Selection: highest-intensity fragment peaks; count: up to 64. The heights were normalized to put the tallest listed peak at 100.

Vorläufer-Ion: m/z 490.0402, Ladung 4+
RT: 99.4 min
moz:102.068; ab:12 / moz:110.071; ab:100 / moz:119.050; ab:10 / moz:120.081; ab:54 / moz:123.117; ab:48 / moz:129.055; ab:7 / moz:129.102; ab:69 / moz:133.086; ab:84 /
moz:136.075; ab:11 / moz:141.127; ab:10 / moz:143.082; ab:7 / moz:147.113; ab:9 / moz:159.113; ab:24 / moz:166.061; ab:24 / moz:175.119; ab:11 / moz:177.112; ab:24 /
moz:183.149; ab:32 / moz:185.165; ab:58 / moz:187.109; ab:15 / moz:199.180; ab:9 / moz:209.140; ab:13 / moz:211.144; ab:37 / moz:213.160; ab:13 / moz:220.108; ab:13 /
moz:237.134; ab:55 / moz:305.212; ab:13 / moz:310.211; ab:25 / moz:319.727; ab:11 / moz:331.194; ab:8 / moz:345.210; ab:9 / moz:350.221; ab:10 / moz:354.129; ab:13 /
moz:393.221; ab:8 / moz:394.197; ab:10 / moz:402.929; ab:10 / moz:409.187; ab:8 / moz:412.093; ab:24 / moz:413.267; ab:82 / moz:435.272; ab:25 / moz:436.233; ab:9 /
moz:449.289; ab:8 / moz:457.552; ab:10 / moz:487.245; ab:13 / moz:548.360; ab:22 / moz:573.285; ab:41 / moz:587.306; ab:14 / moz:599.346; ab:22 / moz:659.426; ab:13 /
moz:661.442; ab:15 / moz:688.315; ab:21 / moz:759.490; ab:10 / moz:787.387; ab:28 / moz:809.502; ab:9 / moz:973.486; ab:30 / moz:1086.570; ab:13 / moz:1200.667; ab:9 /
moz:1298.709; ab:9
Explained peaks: Imm-H (110.071), Imm-F (120.081), y1 (175.119), a2 (185.165), b2 (213.160), internal-PLV (310.211), internal-IVH (350.221), y6(2+) (394.197), y3 (436.233), b4 (449.289), y8(2+) (487.245), y4 (573.285), b6 (659.426), y5 (688.315), y6 (787.387), y8 (973.486), y9 (1086.570), y11 (1298.709)
Peptide matches:
- VIVHPLVLLSVVDHFNR (confident, 99%)
PTMs: none; Molecular formula: C92H149N25O22; Calculated mass: 1956.1309 Da; Mass error: +0.4 ppm; Bond coverage: 10 of 16; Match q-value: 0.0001; Protein match: 26S proteasome non-ATPase regulatory subunit 7 (Rpn8, P26270); Neutral mass: 1956.132 Da; Order not fixed by the main ion series: V1-I2, V3-H4, P5-L6, V7-L8, S10-V11, F15-N16

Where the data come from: Species: Drosophila melanogaster. The digestion used trypsin. Fragmentation was carried out by HCD, with Q Exactive as the instrument.